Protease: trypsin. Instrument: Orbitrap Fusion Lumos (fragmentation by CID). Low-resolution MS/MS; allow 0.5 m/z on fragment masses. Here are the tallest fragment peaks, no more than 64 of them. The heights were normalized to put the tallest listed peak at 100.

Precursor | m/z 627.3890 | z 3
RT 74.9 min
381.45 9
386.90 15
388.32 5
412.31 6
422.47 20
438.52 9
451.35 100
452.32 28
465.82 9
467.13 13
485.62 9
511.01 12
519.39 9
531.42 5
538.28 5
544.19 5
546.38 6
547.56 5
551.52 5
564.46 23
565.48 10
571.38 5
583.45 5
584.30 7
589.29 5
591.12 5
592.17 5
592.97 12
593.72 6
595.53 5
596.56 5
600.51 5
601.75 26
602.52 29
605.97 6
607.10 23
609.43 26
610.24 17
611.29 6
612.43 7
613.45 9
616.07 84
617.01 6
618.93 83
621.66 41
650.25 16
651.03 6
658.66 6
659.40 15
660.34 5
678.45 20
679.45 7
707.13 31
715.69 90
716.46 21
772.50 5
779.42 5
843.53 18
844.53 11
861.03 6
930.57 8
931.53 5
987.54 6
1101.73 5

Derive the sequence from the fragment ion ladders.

The precursor m/z of 627.3890 at charge 3+ translates to a neutral mass of 1879.145 Da.

The y-ion series, read from the C-terminus, with a start of 19.018 (water plus a proton):
y1 451.35: +432.33 = K(+304.21)
y2 564.46: +113.11 = L/I
y3 678.45: +113.99 = N
y4 779.42: +100.97 = T
Subtract the last y ion from the whole peptide (MH+): 1100.73 = an unassigned stretch

In the b series, reading runs from the N-terminus and begins at a proton (1.007):
b2 531.42: +530.41 = a gap that may be E + P, or L/I + L/I, after taking off the terminal +304.21 (this step gives no order)
b3 659.40: +127.98 = Q
b4 772.50: +113.10 = L/I
b5 843.53: +71.03 = A
b6 930.57: +87.04 = S
b7 987.54: +56.97 = G
b8 1101.73: +114.19 = N

Putting the steps together: [gap 530.41]QLASGNTNLK[+304.2071]. This is not a full sequence. Read L as L or I.

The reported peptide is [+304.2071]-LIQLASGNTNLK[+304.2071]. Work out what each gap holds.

[+304.2071]-LI weighs 530.375, for the gap of 530.41.
Peptide mass: 1879.139 Da (calculated).

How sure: 99%
Assigned peaks: 451.35 y1; 564.46 y2; 678.45 y3; 779.42 y4; 519.39 y7²⁺; 531.42 b2; 659.40 b3; 772.50 b4; 386.90 b4²⁺; 843.53 b5; 422.47 b5²⁺; 930.57 b6; 465.82 b6²⁺; 987.54 b7; 1101.73 b8; 551.52 b8²⁺; 601.75 b9²⁺; 715.69 b11²⁺; 592.97 b9-H2O²⁺; 621.66 parent-H2O³⁺; 452.32 y1 13C; 565.48 y2 13C; 660.34 b3 13C; 679.45 y3 13C; 844.53 b5 13C; 931.53 b6 13C